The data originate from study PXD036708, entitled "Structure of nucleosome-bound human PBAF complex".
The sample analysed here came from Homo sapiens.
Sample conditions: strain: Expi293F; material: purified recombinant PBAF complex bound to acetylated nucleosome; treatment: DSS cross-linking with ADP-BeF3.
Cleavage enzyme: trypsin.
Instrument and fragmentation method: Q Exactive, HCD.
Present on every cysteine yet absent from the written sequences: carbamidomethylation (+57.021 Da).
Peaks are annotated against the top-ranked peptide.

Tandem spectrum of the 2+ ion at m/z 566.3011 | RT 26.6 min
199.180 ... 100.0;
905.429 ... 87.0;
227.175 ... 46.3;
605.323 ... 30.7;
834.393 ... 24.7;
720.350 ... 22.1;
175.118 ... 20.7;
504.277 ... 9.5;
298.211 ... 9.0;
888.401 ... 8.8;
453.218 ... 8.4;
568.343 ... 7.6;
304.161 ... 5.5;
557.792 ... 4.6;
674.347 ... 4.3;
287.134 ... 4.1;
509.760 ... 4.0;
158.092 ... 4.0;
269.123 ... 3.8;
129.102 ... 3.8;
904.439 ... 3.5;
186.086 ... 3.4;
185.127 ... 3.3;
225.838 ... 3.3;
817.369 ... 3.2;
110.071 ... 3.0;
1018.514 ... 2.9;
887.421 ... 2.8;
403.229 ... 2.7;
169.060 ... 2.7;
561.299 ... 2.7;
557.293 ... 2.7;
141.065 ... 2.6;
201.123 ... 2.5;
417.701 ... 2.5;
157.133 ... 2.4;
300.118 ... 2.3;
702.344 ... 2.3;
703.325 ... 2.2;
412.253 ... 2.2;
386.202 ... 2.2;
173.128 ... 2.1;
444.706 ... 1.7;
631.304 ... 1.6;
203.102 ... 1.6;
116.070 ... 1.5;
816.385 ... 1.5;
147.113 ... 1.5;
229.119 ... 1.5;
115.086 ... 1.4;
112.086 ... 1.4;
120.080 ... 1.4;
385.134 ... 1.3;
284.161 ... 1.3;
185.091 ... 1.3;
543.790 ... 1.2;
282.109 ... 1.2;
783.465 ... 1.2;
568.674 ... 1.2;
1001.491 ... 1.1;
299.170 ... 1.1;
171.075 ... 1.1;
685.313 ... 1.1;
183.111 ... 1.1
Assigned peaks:
175.12,y1
304.16,y2
403.23,y3
504.28,y4
605.32,y5
720.35,y6
834.39,y7
417.70,y7^2
905.43,y8
453.22,y8^2
1018.51,y9
509.76,y9^2
227.18,b2
298.21,b3
412.25,b4
158.09,y1-NH3
287.13,y2-NH3
386.20,y3-NH3
702.34,y6-H2O
703.33,y6-NH3
816.39,y7-H2O
817.37,y7-NH3
887.42,y8-H2O
888.40,y8-NH3
444.71,y8-NH3^2
1001.49,y9-NH3
199.18,a2
557.29,parent-H2O^2
557.79,parent-NH3^2
157.13,internal IA-CO
173.13,internal TV-CO
183.11,internal TV-H2O
185.09,internal TT-H2O
185.13,internal IA
186.09,internal AN
201.12,internal TV
203.10,internal TT
229.12,internal VE
299.17,internal IAN
112.09,R-NH3 immonium
Possible identities: {"LIANN[+0.9840]TTVER": 0.99}
Monoisotopic mass: 1130.5932 Da; Precursor mass error: -4.9 ppm; Cleavages seen: 9 of 9; Taxon: Homo sapiens; Residues the ladder does not order: none